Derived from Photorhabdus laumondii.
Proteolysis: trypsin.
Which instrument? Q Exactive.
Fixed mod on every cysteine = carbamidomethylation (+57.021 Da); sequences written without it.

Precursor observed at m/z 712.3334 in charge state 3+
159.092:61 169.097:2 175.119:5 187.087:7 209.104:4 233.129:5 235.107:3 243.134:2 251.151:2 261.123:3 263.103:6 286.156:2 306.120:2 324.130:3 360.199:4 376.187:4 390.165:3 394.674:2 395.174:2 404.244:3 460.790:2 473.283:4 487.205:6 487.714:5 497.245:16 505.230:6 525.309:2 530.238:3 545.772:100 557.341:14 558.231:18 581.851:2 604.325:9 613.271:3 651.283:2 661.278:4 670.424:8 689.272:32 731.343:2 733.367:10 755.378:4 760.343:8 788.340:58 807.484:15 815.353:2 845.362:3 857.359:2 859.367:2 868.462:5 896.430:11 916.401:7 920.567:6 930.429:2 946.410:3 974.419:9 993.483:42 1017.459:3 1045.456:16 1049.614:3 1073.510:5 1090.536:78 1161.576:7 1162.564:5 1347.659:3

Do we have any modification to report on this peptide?
No, none.

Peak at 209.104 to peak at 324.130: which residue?
Observed 115.026, residue mass 115.027, matched to aspartate (D).

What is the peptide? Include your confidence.
HADYAMVWAPPYEMLANR
Confidence in the match: 99%
Lower-ranked matches: n/a

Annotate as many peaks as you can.
159.092 -> imm. W; 169.097 -> internal AP; 175.119 -> y1+; 209.104 -> b2+; 233.129 -> internal PY-CO; 235.107 -> internal YA; 261.123 -> internal PY; 286.156 -> internal VW; 306.120 -> b3-H2O+; 324.130 -> b3+; 360.199 -> y3+; 390.165 -> internal PYE; 394.674 -> b7++; 473.283 -> y4+; 487.714 -> b8++; 497.245 -> y8++; 530.238 -> a5+; 545.772 -> y9++; 558.231 -> b5+; 604.325 -> y5+; 661.278 -> a6+; 689.272 -> b6+; 731.343 -> internal PPYEML; 733.367 -> y6+; 760.343 -> a7+; 788.340 -> b7+; 896.430 -> y7+; 974.419 -> b8+; 993.483 -> y8+; 1017.459 -> a9+; 1045.456 -> b9+; 1073.510 -> y9-NH3+; 1090.536 -> y9+; 1161.576 -> y10+; 1162.564 -> y10+ 13C; 1347.659 -> y11+

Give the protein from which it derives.
Glyoxylate/hydroxypyruvate reductase A (ghrA, Q7N571), residues 38 to 55.

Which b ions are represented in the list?
b2, b3, b5, b6, b7, b8 and b9.

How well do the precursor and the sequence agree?
+0.9 ppm, based on a calculated m/z of 712.3328.